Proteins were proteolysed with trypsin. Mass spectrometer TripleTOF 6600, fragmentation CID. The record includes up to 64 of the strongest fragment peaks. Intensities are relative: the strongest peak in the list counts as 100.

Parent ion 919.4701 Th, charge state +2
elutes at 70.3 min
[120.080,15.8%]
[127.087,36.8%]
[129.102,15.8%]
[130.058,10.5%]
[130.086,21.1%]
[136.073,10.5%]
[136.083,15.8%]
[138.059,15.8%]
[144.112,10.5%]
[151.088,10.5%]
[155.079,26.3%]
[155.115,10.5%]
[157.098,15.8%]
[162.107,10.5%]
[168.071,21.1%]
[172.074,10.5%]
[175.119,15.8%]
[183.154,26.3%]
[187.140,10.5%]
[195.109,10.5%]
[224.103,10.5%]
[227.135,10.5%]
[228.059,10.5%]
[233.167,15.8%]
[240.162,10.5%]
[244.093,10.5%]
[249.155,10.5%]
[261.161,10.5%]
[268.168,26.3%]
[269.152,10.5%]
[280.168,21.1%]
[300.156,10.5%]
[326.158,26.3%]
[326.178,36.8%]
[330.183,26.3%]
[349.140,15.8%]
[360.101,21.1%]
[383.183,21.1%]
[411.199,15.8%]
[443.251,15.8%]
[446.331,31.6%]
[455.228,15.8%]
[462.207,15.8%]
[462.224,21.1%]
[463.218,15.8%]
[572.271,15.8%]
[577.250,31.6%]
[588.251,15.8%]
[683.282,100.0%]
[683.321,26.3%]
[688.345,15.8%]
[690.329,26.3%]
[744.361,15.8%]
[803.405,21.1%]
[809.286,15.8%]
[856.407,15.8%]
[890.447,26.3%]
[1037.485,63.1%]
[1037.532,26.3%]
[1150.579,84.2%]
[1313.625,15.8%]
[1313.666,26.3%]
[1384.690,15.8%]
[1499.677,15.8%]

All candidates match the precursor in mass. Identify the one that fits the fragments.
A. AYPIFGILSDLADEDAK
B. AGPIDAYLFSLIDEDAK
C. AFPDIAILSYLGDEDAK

B

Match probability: 99%
Peak labels: F immonium (120.080), y1-18 (129.102), y1-17 (130.086), Y immonium (136.073), internal-GPI (268.168), internal-IDA (300.156), y4 (462.224), internal-IDAY (463.218), y5 (577.250), y6 (690.329), y7 (803.405), y8 (890.447), y9 (1037.532), y10 (1150.579), y11 (1313.666), y12 (1384.690)